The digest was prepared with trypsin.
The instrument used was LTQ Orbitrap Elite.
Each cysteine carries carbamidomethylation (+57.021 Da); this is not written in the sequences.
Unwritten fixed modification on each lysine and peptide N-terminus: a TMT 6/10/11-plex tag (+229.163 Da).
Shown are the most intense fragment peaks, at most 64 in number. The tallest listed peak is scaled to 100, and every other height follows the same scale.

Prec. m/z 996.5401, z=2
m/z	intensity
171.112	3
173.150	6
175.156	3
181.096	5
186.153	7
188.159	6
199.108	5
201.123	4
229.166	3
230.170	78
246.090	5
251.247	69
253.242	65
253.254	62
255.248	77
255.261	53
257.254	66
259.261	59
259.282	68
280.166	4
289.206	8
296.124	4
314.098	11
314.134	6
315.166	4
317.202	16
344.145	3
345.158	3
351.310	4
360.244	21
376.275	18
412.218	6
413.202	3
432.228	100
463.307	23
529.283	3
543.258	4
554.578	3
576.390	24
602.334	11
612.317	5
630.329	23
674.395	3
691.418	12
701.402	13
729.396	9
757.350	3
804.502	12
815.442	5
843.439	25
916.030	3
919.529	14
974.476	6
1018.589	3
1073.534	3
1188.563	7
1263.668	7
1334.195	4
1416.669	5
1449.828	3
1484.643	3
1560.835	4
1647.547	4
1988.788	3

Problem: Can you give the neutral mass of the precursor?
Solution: Multiplying (m/z − 1.00728) by 2 gives a neutral mass of 1991.066 Da.

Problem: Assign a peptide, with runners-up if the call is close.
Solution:
1. SDPTVNMVDIDLSK (prob. 99%)

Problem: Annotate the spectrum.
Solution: whole tag at 230.170, a1 at 289.206, internal DPT-H2O at 296.124, internal DPT at 314.134, internal TVN at 315.166, b1 at 317.202, internal DID at 344.145, internal VNM at 345.158, y1 at 376.275, internal PTVN at 412.218, internal DPTV at 413.202, b2 at 432.228, y2 at 463.307, b3 at 529.283, internal PTVNM at 543.258, y3 at 576.390, a4 at 602.334, b4-H2O at 612.317, b4 at 630.329, y4-NH3 at 674.395, y4 at 691.418, a5 at 701.402, b5 at 729.396, y5 at 804.502, a6 at 815.442, b6 at 843.439, y6 at 919.529, b7 at 974.476, y7 at 1018.589, b8 at 1073.534, b9 at 1188.563, y9 at 1263.668, b11 at 1416.669, y12 at 1560.835

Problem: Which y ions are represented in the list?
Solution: y1, y2, y3, y4, y5, y6, y7, y9 and y12.

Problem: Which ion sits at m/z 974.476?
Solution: The m/z 974.476 peak is b7, meaning the first 7 residues (SDPTVNM), charge 1+.

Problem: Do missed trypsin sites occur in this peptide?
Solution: There are none.